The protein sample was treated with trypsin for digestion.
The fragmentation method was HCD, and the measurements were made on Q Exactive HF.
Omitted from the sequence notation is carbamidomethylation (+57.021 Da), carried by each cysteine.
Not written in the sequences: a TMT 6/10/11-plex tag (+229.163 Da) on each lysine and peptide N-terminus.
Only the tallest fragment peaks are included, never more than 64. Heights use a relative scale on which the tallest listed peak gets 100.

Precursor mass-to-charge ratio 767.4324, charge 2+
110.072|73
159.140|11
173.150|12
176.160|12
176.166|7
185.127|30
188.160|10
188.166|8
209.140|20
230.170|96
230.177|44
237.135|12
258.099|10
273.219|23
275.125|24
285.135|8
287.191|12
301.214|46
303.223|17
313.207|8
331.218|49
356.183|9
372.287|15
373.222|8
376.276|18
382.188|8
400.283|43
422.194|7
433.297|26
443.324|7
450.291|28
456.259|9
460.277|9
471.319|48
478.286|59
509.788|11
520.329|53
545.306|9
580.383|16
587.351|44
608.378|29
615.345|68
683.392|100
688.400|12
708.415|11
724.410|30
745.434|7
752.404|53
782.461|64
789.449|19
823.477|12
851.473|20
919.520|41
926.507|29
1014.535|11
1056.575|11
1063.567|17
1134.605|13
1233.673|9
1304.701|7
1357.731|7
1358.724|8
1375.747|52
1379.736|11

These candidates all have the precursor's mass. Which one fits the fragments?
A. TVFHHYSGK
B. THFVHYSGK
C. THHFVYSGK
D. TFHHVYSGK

D. The b and y ion matches total 7 for A, 9 for B, 9 for C and 13 for D.

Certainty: very strong, 99%
Assignments: 110.07 (immonium H), 209.14 (int. HV-CO), 230.17 (cleaved tag), 237.14 (int. HV), 275.13 (int. HH), 285.14 (int. FH), 303.22 (a1), 331.22 (b1), 376.28 (y1), 422.19 (int. FHH), 433.30 (y2), 450.29 (a2), 460.28 (b2-H2O), 478.29 (b2), 520.33 (y3), 587.35 (a3), 615.35 (b3), 683.39 (y4), 724.41 (a4), 752.40 (b4), 782.46 (y5), 823.48 (a5), 851.47 (b5), 919.52 (y6), 1014.54 (b6), 1056.58 (y7)